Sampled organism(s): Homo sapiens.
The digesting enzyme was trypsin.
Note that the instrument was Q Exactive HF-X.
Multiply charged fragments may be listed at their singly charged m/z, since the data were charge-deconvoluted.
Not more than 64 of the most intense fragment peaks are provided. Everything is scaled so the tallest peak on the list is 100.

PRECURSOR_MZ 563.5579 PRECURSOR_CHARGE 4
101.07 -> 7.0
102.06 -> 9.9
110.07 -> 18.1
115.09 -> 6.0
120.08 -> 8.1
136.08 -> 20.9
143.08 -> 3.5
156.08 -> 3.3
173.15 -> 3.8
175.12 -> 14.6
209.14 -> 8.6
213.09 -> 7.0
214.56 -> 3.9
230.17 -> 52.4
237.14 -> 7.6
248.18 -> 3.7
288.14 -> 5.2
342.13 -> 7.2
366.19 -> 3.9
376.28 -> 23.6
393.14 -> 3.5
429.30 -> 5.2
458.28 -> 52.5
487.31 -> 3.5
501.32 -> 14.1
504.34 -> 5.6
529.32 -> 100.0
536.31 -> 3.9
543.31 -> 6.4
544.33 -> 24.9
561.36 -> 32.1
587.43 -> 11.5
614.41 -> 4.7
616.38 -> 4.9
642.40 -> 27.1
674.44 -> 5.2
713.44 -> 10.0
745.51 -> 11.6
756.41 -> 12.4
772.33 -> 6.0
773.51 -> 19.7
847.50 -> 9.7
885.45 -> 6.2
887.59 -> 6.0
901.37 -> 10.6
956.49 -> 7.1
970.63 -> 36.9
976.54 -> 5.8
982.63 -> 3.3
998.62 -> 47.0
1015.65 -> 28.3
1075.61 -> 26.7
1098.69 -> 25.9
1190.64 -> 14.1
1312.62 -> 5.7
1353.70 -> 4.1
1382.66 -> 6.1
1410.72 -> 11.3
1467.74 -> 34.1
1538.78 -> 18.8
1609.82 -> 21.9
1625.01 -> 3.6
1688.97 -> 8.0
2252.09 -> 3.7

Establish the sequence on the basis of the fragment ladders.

The precursor, m/z 563.5579 with charge state 4+, has neutral mass 2250.202 Da.

In the y series, reading runs from the C-terminus and begins at water plus a proton (19.018):
y1 175.12: +156.10 = R
y ion 847.50: +672.38 = a stretch that the mass alone does not identify
y ion 976.54: +129.04 = E
y ion 1075.61: +99.07 = V
y ion 1190.64: +115.03 = D
y ion 1353.70: +163.06 = Y
y ion 1410.72: +57.02 = G
y ion 1467.74: +57.02 = G
y ion 1538.78: +71.04 = A
y ion 1609.82: +71.04 = A
Subtracting the last y ion from MH+: 641.39 = a stretch that the mass alone does not identify

b ions, from the N-terminus, starting at a proton (1.007):
b ion 458.28: +457.27 = perhaps D + L/I, or E + V, or M + P, after taking off the terminal +229.16 (order unknown)
b ion 529.32: +71.04 = A
b ion 642.40: +113.08 = L/I
b ion 713.44: +71.04 = A

Partial sequence: [gap 457.27]ALAAGGYDVE[gap 672.38]R. Read L as L or I.

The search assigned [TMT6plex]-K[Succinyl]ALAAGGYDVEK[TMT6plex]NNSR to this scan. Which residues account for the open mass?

The gap of 457.27 is [TMT6plex]-K[Succinyl], calculated 457.274.
The gap of 672.38 is K[TMT6plex]NNS, calculated 672.376.
Peptide mass: 2250.201 Da (calculated).

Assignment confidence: very likely
Annotation:
  175.12 y(1)
  847.50 y(5)
  976.54 y(6)
  1075.61 y(7)
  1190.64 y(8)
  1353.70 y(9)
  1410.72 y(10)
  1467.74 y(11)
  1538.78 y(12)
  1609.82 y(13)
  458.28 b(1)
  529.32 b(2)
  642.40 b(3)
  713.44 b(4)
  501.32 a(2)
  614.41 a(3)
  115.09 AA-CO internal
  143.08 AA internal
  393.14 GGYD internal
  487.31 EK[TMT6plex] internal
  102.06 imm(E)
  136.08 imm(Y)
  230.17 intact tag